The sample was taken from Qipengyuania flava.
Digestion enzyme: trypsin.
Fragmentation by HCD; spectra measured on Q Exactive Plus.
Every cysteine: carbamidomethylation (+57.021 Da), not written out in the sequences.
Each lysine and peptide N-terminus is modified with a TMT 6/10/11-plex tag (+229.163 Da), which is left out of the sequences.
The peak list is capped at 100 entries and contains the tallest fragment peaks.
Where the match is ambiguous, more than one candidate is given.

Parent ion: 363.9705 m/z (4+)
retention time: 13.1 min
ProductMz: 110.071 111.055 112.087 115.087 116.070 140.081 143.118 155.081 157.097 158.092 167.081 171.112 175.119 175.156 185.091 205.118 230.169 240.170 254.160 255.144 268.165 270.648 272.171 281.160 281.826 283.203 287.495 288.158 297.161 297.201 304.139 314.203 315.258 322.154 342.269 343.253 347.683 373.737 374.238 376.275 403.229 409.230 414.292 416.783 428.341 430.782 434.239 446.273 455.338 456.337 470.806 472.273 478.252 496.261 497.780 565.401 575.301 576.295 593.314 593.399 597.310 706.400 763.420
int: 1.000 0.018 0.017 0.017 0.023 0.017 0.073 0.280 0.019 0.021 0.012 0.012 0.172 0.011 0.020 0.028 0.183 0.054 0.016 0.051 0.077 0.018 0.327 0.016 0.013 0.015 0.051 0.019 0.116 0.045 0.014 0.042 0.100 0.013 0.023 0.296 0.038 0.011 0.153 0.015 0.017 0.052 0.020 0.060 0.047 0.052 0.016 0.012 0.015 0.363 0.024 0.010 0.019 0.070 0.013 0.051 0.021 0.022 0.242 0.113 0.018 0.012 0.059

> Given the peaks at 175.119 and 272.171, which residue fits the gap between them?
Here the gap is 97.052, a match for proline (P) with its residue mass of 97.053.

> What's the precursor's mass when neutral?
It comes to 1451.853 Da, via (m/z − 1.00728) × 4.

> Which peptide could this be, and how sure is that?
ILHPGLPSHPR
How sure: very high, 99%

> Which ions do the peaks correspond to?
110.071	H immonium
456.337	b2
272.171	y2
343.253	b1
155.081	PG internal
593.314	y5
230.169	intact tag
175.119	y1
374.238	b5++
297.161	y5++
593.399	b3
315.258	a1
268.165	PGL internal
143.118	GL-CO internal
496.261	y4
763.420	y7
409.230	y3
430.782	b6++
255.144	y7+++
287.495	y8+++
565.401	a3
428.341	a2
297.201	b3++
205.118	y3++
575.301	y5-H2O
158.092	y1-NH3
185.091	PS internal
288.158	y5-H2O++
157.097	PS-CO internal
478.252	y4-H2O
112.087	R-NH3 immonium
254.160	y2-H2O
171.112	GL internal
167.081	PS-H2O internal
706.400	y6

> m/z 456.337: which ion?
The ion b2 gives the peak at m/z 456.337; it corresponds to the first 2 residues (IL), charge 1+.

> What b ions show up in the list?
b1, b2, b3, b5 and b6.

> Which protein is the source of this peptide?
O-succinylhomoserine sulfhydrylase (metZ, A0A5P6NDI6), residues 292 to 302.

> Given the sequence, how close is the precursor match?
The calculated m/z comes out at 363.9714, for an error of -2.4 ppm.